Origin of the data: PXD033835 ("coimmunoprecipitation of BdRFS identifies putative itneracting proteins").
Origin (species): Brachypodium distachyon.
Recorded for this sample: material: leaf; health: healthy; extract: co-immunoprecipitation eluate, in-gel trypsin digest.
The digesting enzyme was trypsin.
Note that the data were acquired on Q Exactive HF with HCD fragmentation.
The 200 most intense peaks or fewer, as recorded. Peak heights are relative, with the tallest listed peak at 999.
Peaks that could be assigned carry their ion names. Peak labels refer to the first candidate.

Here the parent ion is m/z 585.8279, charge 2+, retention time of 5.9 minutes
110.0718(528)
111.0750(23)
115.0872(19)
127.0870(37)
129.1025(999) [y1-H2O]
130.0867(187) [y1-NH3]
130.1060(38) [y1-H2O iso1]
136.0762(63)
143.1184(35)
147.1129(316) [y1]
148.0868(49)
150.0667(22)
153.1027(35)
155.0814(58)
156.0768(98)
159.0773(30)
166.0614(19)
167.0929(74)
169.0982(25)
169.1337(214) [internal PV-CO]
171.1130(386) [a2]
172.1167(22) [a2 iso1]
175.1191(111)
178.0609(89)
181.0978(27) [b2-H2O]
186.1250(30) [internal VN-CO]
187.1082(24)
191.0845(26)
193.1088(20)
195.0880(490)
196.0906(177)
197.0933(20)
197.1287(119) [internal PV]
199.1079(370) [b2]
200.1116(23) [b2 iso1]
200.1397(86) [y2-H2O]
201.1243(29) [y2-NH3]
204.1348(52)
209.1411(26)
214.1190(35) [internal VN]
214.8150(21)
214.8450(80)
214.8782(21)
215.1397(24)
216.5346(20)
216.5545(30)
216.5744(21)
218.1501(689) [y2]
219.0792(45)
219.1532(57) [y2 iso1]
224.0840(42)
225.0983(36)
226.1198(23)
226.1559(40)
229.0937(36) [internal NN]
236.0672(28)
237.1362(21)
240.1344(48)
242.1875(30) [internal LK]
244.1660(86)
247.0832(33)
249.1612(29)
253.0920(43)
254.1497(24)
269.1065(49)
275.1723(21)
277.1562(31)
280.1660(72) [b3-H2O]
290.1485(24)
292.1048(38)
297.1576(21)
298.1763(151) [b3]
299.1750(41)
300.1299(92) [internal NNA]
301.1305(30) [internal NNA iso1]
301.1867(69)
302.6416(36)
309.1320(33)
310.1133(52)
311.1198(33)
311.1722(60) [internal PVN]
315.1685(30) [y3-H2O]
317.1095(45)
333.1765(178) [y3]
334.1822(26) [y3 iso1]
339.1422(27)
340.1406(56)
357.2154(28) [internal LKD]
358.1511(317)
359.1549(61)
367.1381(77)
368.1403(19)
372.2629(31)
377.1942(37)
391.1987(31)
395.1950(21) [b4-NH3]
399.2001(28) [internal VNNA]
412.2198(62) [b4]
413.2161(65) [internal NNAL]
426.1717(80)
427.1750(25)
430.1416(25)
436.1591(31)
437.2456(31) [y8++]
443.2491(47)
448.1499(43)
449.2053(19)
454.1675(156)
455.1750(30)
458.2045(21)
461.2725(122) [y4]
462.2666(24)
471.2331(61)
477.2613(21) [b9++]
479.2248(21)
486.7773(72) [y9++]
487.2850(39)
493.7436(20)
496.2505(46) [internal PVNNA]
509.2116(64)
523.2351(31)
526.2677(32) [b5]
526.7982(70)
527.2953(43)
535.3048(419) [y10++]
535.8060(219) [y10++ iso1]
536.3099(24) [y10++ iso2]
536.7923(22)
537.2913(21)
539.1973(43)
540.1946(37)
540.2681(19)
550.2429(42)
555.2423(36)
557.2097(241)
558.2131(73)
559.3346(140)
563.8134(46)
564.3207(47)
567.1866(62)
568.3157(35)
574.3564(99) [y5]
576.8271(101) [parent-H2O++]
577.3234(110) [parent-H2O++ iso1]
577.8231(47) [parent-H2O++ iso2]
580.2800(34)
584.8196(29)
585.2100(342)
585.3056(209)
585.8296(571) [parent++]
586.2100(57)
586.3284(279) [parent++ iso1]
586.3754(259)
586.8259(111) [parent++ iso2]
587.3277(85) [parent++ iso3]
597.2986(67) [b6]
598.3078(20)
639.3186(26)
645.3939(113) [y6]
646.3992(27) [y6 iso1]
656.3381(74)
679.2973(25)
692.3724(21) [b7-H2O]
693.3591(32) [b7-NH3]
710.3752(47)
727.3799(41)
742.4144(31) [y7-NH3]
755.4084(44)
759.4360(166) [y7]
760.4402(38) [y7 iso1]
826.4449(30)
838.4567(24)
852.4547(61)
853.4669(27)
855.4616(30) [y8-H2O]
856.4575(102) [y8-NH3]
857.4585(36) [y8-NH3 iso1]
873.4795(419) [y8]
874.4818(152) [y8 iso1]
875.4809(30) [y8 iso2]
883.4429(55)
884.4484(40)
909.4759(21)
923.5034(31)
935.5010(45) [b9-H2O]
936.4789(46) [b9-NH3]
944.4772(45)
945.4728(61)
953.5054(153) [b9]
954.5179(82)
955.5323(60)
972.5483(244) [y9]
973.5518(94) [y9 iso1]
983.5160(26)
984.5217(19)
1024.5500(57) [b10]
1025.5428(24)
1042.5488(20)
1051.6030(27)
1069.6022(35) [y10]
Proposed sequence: TPVNNALKDAK
ID confidence: 99%
Alternative assignments: none close
Mods: none
Chemical formula: C50H87N15O17
Calculated mass: 1169.6404 Da
Precursor error: +0.7 ppm
Backbone bonds with an ion: 10 of 10
From protein: Uncharacterized protein (LOC100842588, I1ITD0)
Organism: Brachypodium distachyon
Neutral mass: 1169.641 Da
Residues the ladder does not order: none